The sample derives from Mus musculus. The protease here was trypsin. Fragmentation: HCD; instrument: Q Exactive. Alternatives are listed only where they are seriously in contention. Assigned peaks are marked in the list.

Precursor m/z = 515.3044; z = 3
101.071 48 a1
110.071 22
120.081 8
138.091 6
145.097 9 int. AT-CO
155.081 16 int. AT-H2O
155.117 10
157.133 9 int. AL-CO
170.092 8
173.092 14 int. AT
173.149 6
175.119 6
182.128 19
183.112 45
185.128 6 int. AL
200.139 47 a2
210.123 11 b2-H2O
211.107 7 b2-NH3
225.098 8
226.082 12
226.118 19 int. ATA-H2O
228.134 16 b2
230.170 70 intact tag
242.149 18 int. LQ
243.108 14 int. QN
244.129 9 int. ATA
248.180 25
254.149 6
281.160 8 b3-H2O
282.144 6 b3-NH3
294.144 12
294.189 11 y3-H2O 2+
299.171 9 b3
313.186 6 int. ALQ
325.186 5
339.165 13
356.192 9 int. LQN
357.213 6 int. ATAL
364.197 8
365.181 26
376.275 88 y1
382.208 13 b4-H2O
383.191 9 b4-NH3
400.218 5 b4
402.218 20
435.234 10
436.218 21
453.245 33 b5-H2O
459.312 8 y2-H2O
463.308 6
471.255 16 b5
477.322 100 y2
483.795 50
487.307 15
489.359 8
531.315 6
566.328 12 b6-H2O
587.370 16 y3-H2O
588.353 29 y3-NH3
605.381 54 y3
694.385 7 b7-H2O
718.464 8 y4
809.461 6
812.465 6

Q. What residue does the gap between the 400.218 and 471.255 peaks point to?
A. Here the gap is 71.037, a match for alanine (A) with its residue mass of 71.037.

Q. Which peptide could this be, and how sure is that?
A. QVATALQNLQTK[+229.1629] 0.99